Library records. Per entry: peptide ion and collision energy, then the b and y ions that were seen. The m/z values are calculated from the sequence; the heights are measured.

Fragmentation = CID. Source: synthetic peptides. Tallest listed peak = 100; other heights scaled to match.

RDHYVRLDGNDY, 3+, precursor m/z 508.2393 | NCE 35
683.805 : 1 <y11++>; 671.326 : 100 <b5>; 626.291 : 2 <y10++>; 613.805 : 23 <b10++>; 572.258 : 2 <b4>; 557.762 : 3 <y9++>;
556.783 : 2 <b9++>; 528.273 : 8 <b8++>; 470.759 : 3 <b7++>; 468.173 : 1 <y4>; 414.217 : 4 <b6++>; 409.194 : 7 <b3>;
336.167 : 3 <b5++>; 297.108 : 6 <y2>; 286.632 : 3 <b4++>; 272.135 : 3 <b2>; 182.081 : 12 <y1>

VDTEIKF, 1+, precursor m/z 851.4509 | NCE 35
752.383 : 3 <y6>; 686.372 : 45 <b6>; 637.356 : 100 <y5>; 558.277 : 90 <b5>; 536.308 : 4 <y4>; 445.193 : 36 <b4>;
407.265 : 21 <y3>; 316.150 : 7 <b3>; 294.181 : 32 <y2>

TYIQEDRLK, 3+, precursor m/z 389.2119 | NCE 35
532.790 : 10 <y8++>; 451.259 : 100 <y7++>; 266.166 : 3 <y4++>; 265.118 : 11 <b2>

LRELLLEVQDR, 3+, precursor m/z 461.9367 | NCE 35
966.598 : 2 <b8>; 867.530 : 24 <b7>; 759.400 : 11 <y6>; 738.487 : 41 <b6>; 646.315 : 73 <y5>; 635.859 : 3 <y10++>;
625.403 : 66 <b5>; 605.346 : 6 <b10++>; 557.809 : 2 <y9++>; 547.832 : 21 <b9++>; 517.273 : 96 <y4>; 512.319 : 13 <b4>;
493.287 : 2 <y8++>; 483.803 : 45 <b8++>; 436.745 : 6 <y7++>; 434.269 : 94 <b7++>; 418.204 : 100 <y3>; 399.235 : 6 <b3>;
380.203 : 43 <y6++>; 369.747 : 83 <b6++>; 323.661 : 16 <y5++>; 313.205 : 14 <b5++>; 290.146 : 26 <y2>; 270.192 : 7 <b2>;
259.140 : 31 <y4++>; 256.663 : 1 <b4++>; 209.606 : 6 <y3++>; 200.121 : 2 <b3++>; 175.119 : 4 <y1>

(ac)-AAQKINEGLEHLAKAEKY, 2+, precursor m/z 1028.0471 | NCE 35
1745.918 : 8 <b16>; 1742.944 : 5 <y15>; 1616.875 : 4 <b15>; 1614.849 : 19 <y14>; 1545.838 : 21 <b14>; 1501.765 : 32 <y13>;
1417.743 : 27 <b13>; 1387.722 : 11 <y12>; 1346.706 : 33 <b12>; 1258.679 : 33 <y11>; 1233.622 : 18 <b11>; 1201.658 : 5 <y10>;
1096.563 : 6 <b10>; 1088.573 : 9 <y9>; 971.523 : 16 <y17++>; 967.521 : 4 <b9>; 959.531 : 29 <y8>; 937.510 : 100 <b17++>;
936.005 : 6 <y16++>; 873.463 : 53 <b16++>; 871.975 : 15 <y15++>; 854.437 : 4 <b8>; 822.472 : 14 <y7>; 808.941 : 12 <b15++>;
807.928 : 4 <y14++>; 797.415 : 11 <b7>; 773.423 : 13 <b14++>; 751.386 : 2 <y13++>; 709.388 : 21 <y6>; 673.857 : 2 <b12++>;
668.373 : 11 <b6>; 638.351 : 19 <y5>; 617.315 : 4 <b11++>; 554.330 : 20 <b5>; 544.790 : 1 <y9++>; 510.256 : 13 <y4>;
441.246 : 5 <b4>; 439.219 : 4 <y3>; 313.151 : 2 <b3>; 310.176 : 4 <y2>

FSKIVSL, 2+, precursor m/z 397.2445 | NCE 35
662.387 : 80 <b6>; 646.413 : 45 <y6>; 575.355 : 100 <b5>; 559.381 : 82 <y5>; 476.287 : 13 <b4>; 431.286 : 5 <y4>;
363.203 : 6 <b3>; 331.697 : 11 <b6++>; 323.710 : 4 <y6++>; 318.202 : 20 <y3>; 235.108 : 35 <b2>; 219.134 : 96 <y2>;
132.102 : 29 <y1>